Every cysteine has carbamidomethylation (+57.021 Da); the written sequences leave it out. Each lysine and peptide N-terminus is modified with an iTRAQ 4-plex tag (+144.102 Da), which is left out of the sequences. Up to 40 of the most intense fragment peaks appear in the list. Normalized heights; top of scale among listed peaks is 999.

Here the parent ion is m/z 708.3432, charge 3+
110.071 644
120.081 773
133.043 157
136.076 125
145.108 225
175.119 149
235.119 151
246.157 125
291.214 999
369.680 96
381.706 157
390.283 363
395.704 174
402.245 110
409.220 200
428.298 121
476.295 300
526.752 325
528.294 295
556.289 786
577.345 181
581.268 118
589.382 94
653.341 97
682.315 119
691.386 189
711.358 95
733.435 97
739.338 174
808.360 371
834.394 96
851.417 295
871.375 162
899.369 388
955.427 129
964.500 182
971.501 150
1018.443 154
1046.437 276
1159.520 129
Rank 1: N(+0.98)TYGTGCFLLCNTGQK (0.95)
Modified residues: deamidation on N1 | Monoisotopic mass: 2122.0067 Da | Precursor mass error: +0.5 ppm | Intensity explained: 53% | Cleavages seen: 11 of 15 | Protein's organism: Mus musculus | Measured neutral mass: 2122.008 Da
Peaks accounted for:
291.214 → y1
120.081 → immonium F
899.369 → b7
476.295 → y3
851.417 → y6
1046.437 → b8
145.108 → tag ion
691.386 → y5
964.500 → y7
577.345 → y4
739.338 → b6
871.375 → a7
133.043 → immonium C(cam)
1018.443 → a8
1159.520 → b9
136.076 → immonium Y
682.315 → b5
581.268 → b4
402.245 → y2-NH3
834.394 → y6-NH3

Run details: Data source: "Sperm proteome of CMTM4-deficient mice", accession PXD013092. The biological material was derived from Mus musculus. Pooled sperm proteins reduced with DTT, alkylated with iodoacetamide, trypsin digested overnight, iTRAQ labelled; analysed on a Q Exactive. The sample: material: sperm; itraq mix: Cmtm4 knockout and wild type. Proteins were digested with trypsin. MS/MS acquired on Q Exactive.